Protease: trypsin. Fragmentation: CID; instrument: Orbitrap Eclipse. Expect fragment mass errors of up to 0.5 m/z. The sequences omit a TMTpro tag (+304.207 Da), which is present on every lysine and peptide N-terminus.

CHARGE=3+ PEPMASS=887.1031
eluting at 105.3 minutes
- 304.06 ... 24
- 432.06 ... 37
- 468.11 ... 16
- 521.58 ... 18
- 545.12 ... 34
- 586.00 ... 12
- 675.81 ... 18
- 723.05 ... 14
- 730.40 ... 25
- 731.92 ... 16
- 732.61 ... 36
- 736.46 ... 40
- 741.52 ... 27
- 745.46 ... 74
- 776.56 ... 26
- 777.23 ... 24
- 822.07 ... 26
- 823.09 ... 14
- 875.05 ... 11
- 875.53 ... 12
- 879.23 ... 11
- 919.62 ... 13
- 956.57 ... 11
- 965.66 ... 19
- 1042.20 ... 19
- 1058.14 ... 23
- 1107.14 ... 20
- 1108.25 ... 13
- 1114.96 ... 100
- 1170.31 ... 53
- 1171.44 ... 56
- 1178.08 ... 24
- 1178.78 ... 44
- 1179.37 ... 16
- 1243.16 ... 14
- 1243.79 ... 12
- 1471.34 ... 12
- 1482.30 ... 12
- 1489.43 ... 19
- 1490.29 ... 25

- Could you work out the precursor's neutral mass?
  Neutral mass = 3 × (m/z − 1.00728) = 2658.287 Da.

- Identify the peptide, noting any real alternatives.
  1. M(diox)PSAVGYQPTLATEM(ox)GQLQER [0.85]
2. something else [0.15]

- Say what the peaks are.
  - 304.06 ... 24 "y2"
- 432.06 ... 37 "y3"
- 468.11 ... 16 "b1"
- 521.58 ... 18 "b7²⁺"
- 545.12 ... 34 "y4"
- 586.00 ... 12 "unassigned"
- 675.81 ... 18 "b10-H2O²⁺"
- 723.05 ... 14 "b4"
- 730.40 ... 25 "unassigned"
- 731.92 ... 16 "unassigned"
- 732.61 ... 36 "unassigned"
- 736.46 ... 40 "unassigned"
- 741.52 ... 27 "b11²⁺"
- 745.46 ... 74 "y13²⁺"
- 776.56 ... 26 "b12²⁺"
- 777.23 ... 24 "unassigned"
- 822.07 ... 26 "b5"
- 823.09 ... 14 "b5 iso1"
- 875.05 ... 11 "unassigned"
- 875.53 ... 12 "unassigned"
- 879.23 ... 11 "b6"
- 919.62 ... 13 "y16²⁺"
- 956.57 ... 11 "unassigned"
- 965.66 ... 19 "b15²⁺"
- 1042.20 ... 19 "b7"
- 1058.14 ... 23 "b17²⁺"
- 1107.14 ... 20 "y9"
- 1108.25 ... 13 "y9 iso1"
- 1114.96 ... 100 "b18²⁺"
- 1170.31 ... 53 "b8"
- 1171.44 ... 56 "unassigned"
- 1178.08 ... 24 "unassigned"
- 1178.78 ... 44 "b19²⁺"
- 1179.37 ... 16 "unassigned"
- 1243.16 ... 14 "b20²⁺"
- 1243.79 ... 12 "unassigned"
- 1471.34 ... 12 "unassigned"
- 1482.30 ... 12 "unassigned"
- 1489.43 ... 19 "y13"
- 1490.29 ... 25 "unassigned"

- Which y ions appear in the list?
  y2, y3, y4, y9, y13 and y16.

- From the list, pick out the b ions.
  b1, b4, b5, b6, b7, b8, b11, b12, b15, b17, b18, b19 and b20.

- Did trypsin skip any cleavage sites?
  No site was missed.